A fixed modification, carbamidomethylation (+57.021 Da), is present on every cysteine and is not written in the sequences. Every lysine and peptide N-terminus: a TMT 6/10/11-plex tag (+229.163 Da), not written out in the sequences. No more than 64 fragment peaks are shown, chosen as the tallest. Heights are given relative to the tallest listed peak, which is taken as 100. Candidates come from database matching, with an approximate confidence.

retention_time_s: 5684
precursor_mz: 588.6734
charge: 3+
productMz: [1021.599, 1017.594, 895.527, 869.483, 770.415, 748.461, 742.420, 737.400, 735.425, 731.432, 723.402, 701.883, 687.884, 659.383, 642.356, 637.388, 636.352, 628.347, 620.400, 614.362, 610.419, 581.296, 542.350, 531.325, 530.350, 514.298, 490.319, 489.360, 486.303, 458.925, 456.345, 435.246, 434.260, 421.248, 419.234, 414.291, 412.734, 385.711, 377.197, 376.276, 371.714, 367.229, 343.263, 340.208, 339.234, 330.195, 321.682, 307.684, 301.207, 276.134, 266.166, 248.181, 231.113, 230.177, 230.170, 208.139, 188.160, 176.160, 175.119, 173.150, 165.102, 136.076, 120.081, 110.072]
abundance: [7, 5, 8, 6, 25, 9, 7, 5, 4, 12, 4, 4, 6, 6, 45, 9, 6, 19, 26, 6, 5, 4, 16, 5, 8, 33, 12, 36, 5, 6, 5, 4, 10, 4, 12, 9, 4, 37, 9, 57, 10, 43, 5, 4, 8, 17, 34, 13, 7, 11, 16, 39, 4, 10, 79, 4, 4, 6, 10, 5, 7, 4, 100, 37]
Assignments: 376.28 (y1); 489.36 (y2); 620.40 (y3); 748.46 (y4); 895.53 (y5); 367.23 (b1); 514.30 (b2); 642.36 (b3); 321.68 (b3 2+); 770.42 (b4); 385.71 (b4 2+); 869.48 (b5); 435.25 (b5 2+); 731.43 (y4-NH3); 377.20 (b4-NH3 2+); 339.23 (a1); 486.30 (a2); 614.36 (a3); 742.42 (a4); 276.13 (internal-FQ); 110.07 (imm H); 120.08 (imm F); 230.17 (cleaved tag)
Peptide: HFQQVFQMLK 99%
Monoisotopic mass: 1762.9958 Da; Error: +1.4 ppm; Share of listed intensity explained: 65%; Backbone bonds with an ion: 9 of 9; Protein match: Probable arginine--tRNA ligase, mitochondrial (RARS2, Q5T160); Location: 353-362

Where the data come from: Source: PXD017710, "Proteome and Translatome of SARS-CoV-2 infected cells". Sample organism: Homo sapiens. Conditions of this sample: run type: fraction series; material: cells; fraction: 8. The proteins had been digested by trypsin. Measured on Q Exactive HF (HCD).